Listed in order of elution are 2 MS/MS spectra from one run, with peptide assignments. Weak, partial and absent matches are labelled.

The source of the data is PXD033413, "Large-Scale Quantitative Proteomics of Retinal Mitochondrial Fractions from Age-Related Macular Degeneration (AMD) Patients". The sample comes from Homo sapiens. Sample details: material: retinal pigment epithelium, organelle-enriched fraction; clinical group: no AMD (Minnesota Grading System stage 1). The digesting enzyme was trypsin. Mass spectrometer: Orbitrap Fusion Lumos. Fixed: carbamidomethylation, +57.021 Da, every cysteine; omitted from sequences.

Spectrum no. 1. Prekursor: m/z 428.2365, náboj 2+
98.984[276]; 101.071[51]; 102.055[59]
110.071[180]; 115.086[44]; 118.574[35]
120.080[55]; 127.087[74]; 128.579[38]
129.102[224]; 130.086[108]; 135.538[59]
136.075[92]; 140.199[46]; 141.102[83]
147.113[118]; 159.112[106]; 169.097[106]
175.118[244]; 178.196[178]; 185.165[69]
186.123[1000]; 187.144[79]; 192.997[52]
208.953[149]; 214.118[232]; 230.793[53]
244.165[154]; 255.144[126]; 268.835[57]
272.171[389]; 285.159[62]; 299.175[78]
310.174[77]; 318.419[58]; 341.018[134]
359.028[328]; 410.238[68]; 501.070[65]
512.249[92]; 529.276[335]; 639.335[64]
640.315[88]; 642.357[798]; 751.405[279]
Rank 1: NVIQEPR, 65% or anything else, 35%
Labelled peaks: imm(Q) = 101.071; imm(E) = 102.055; y1 = 175.118; a2 = 186.123; b2 = 214.118; y2-NH3 = 255.144; y2 = 272.171; b3-NH3 = 310.174; y4-NH3 = 512.249; y4 = 529.276; y5 = 642.357

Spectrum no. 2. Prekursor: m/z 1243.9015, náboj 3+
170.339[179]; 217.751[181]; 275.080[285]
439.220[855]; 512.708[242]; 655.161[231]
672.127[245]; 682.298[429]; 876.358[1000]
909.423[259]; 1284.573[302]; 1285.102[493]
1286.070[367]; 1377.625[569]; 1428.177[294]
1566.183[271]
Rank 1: no reliable match